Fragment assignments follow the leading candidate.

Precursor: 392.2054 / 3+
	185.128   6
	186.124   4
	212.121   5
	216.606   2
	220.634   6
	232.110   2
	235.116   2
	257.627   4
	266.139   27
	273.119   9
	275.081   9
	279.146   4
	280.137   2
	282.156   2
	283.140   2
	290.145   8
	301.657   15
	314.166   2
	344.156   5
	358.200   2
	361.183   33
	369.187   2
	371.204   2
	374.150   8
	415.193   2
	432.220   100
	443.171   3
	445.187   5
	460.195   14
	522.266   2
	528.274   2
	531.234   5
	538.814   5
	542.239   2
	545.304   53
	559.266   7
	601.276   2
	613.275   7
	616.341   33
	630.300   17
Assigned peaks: 290.15 -> y2 +DR; 361.18 -> y3 +A; 432.22 -> y4 +A; 545.30 -> y5 +I; 616.34 -> y6 +A; 186.12 -> b2 +GK; 460.20 -> b4 +NC[Carbamidomethyl]; 559.27 -> b5 +V; 280.14 -> b5(2+); 630.30 -> b6 +A; 273.12 -> y2-17; 344.16 -> y3-17; 415.19 -> y4-17; 528.27 -> y5-17; 282.16 -> b3-18; 283.14 -> b3-17; 443.17 -> b4-17; 542.24 -> b5-17; 613.28 -> b6-17; 185.13 -> int. AI; 275.08 -> int. NC[Carbamidomethyl]; 374.15 -> int. NC[Carbamidomethyl]V; 445.19 -> int. NC[Carbamidomethyl]VA
Match: GKNC[Carbamidomethyl]VAIAADR (prob. 0.99)
Mods: carbamidomethylation on C4 | Monoisotopic mass: 1173.5924 Da | Mass error: +1.6 ppm | Bonds covered: 7 of 10 | Protein: Proteasome subunit beta type-3 (PSMB3, P49720) | Protein's organism: Homo sapiens | Precursor neutral mass: 1173.594 Da

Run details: The sample derives from Homo sapiens. Conditions of this sample: material: exosomes (extracellular vesicles) from AML blasts; clinical group: acute myeloid leukemia; method: LC-MS/MS, Q Exactive. Proteins were proteolysed with trypsin. Dissociation method: HCD.